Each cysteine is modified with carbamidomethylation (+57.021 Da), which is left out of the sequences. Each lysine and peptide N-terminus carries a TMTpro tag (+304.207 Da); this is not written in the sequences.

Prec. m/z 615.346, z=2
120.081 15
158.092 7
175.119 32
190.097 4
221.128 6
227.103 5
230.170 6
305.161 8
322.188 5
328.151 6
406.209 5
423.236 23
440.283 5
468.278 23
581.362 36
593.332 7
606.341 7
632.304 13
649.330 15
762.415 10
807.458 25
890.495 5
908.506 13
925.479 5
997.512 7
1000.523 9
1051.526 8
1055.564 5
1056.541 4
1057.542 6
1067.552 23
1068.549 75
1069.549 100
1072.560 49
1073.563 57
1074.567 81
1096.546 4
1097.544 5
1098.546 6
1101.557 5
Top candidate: YLPETFR [0.99]
Mods: only the fixed ones | Explained intensity: 35% | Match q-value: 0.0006 | Species: Mus musculus | Measured neutral mass: 1228.677 Da | Cleavage: one end was not made by the enzyme
Fragment matches: Imm-F (120.08), y1-NH3 (158.09), y1 (175.12), y2-NH3 (305.16), y2 (322.19), int. PET (328.15), y3-NH3 (406.21), y3 (423.24), a1 (440.28), b1 (468.28), b2 (581.36), precursor-H2O++ (606.34), y5-NH3 (632.30), y5 (649.33), y6 (762.42), b4 (807.46), b5-H2O (890.50), b5 (908.51), b6 (1055.56)

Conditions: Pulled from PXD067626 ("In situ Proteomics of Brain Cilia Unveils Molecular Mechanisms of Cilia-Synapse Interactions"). Organism of origin: Mus musculus. The sample: extract: streptavidin-enriched biotinylated proteins; fraction: fraction 6. The proteins underwent trypsin digestion. Fragmentation by HCD.